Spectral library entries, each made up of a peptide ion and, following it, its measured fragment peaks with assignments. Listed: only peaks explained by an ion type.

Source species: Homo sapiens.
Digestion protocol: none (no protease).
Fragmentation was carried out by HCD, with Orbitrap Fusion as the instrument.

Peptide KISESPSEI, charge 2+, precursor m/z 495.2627
84.044   0.15 = imm(E-H2O)
84.080   0.50 = imm(K-NH3)
86.096   1.00 = imm(L/I)
102.055   0.25 = imm(E)
132.102   0.79 = y1
217.082   0.09 = int SE
243.134   0.19 = y2-H2O
329.218   0.08 = b3
330.166   0.07 = y3-H2O
420.709   0.19 = b8-H2O^2
429.714   0.14 = b8^2
445.229   0.12 = y4
458.261   0.18 = b4
486.256   0.21 = precursor-H2O^2
527.283   0.08 = b5-H2O
532.262   0.07 = y5
545.294   0.23 = b5
642.347   0.08 = b6
711.368   0.14 = b7-H2O
729.378   0.24 = b7
840.409   0.10 = b8-H2O
858.421   0.86 = b8
Certainty: secure, 99%

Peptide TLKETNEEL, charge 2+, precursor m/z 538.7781
84.044   0.41 = imm(E-H2O)
84.081   0.71 = imm(K-NH3)
86.096   0.75 = imm(L/I)
102.055   0.70 = imm(E)
132.102   0.71 = y1
187.144   1.00 = a2
197.129   0.20 = b2-H2O
215.139   0.35 = b2
243.134   0.41 = y2-H2O
473.231   0.75 = b8^2
687.367   0.18 = b6
816.409   0.46 = b7
862.415   0.51 = y7
945.452   0.42 = b8
Certainty: secure, 98%

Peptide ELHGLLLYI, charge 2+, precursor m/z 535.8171
86.097   0.94 = imm(L/I)
110.072   0.10 = imm(H)
132.103   0.41 = y1
136.076   1.00 = imm(Y)
295.167   0.31 = y2
308.174   0.06 = int LHG
380.196   0.05 = b3
437.218   0.10 = b4
470.271   0.14 = b8^2
532.293   0.05 = b5-H2O
550.304   0.14 = b5
645.377   0.05 = b6-H2O
663.387   0.24 = b6
748.478   0.05 = a7
758.463   0.07 = b7-H2O
776.472   0.47 = b7
939.536   0.29 = b8
Certainty: secure, 99%

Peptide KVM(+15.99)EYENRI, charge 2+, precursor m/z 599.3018
101.107   0.08 = a1
136.075   0.10 = imm(Y)
210.160   0.08 = b2-H2O
228.170   0.13 = b2
271.176   0.09 = y2-NH3
311.208   0.07 = b3-CH4SO
376.152   0.06 = int VM(+15.99)E
402.246   0.29 = y3
531.289   0.13 = y4
567.302   0.72 = precursor-CH4SO^2
590.789   0.18 = precursor-NH3^2
694.351   0.43 = y5
805.383   0.07 = y6-H2O
823.393   0.36 = y6
906.431   1.00 = y7-CH4SO
970.430   0.53 = y7
1005.499   0.47 = y8-CH4SO
1069.498   0.38 = y8
Certainty: secure, 99%